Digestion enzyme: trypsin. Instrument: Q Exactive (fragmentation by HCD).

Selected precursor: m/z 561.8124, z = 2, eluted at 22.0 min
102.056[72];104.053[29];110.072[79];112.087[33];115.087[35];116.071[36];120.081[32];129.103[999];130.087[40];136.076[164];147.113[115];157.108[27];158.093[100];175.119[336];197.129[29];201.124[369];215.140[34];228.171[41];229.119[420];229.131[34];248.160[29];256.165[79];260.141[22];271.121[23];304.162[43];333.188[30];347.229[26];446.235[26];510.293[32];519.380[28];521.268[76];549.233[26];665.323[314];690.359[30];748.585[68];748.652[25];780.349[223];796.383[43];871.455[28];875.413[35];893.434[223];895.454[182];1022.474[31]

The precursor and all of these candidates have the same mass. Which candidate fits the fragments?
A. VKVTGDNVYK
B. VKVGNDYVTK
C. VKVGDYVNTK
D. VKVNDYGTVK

VKVGNDYVTK, choice B. A count of matched b and y ions gives 4 for A, 7 for B, 5 for C and 5 for D.

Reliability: secure, 99%
Ion assignments: 147.113 = y1; 248.160 = y2; 347.229 = y3; 510.293 = y4; 796.383 = y7; 895.454 = y8; 228.171 = b2; 129.103 = y1-H2O; 130.087 = y1-NH3; 304.162 = y5-H2O²⁺; 136.076 = immonium Y